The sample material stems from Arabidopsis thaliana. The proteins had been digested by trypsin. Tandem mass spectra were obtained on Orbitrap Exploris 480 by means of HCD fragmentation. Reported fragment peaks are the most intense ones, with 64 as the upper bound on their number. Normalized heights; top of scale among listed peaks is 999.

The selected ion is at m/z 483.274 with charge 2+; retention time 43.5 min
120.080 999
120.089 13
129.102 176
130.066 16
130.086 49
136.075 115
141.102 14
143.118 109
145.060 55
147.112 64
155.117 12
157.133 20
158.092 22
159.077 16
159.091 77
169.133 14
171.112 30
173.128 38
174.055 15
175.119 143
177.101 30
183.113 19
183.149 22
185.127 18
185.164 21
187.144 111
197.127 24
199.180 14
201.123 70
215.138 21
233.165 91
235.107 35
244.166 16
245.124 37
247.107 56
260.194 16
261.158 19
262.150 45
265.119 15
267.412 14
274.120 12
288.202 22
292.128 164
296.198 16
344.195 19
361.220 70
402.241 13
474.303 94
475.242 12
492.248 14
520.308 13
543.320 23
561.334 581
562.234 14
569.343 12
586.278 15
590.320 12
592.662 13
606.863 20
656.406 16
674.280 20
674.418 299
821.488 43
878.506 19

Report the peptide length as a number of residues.
Residue count: 9.

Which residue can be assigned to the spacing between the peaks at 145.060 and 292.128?
Subtraction gives 147.068, which matches the residue mass of phenylalanine (F) (147.068).

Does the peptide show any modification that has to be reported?
No.

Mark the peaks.
175.12 -> y1 +R, 262.15 -> y2 +S, 361.22 -> y3 +V, 474.30 -> y4 +L, 561.33 -> y5 +S, 674.42 -> y6 +I, 821.49 -> y7 +F, 878.51 -> y8 +G, 145.06 -> b2 +SG, 292.13 -> b3 +F, 492.25 -> b5 +IS, 158.09 -> y1-NH3, 245.12 -> y2-NH3, 344.20 -> y3-NH3, 543.32 -> y5-H2O, 656.41 -> y6-H2O, 402.24 -> y7-H2O++, 274.12 -> b3-H2O, 173.13 -> int. IS-CO, 183.11 -> int. IS-H2O, 201.12 -> int. IS, 233.17 -> int. FI-CO, 261.16 -> int. FI, 120.08 -> Imm-F

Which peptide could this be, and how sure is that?
SGFISLVSR
Reliability: confident

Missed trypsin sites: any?
Count: 0.

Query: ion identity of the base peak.
That's Imm-F at m/z 120.080, in other words the immonium ion of phenylalanine.

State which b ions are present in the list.
b2, b3 and b5.

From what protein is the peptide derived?
UTP--glucose-1-phosphate uridylyltransferase 2 (UGP2, Q9M9P3), residues 27 to 35; it is shared, with other genes numbering 3.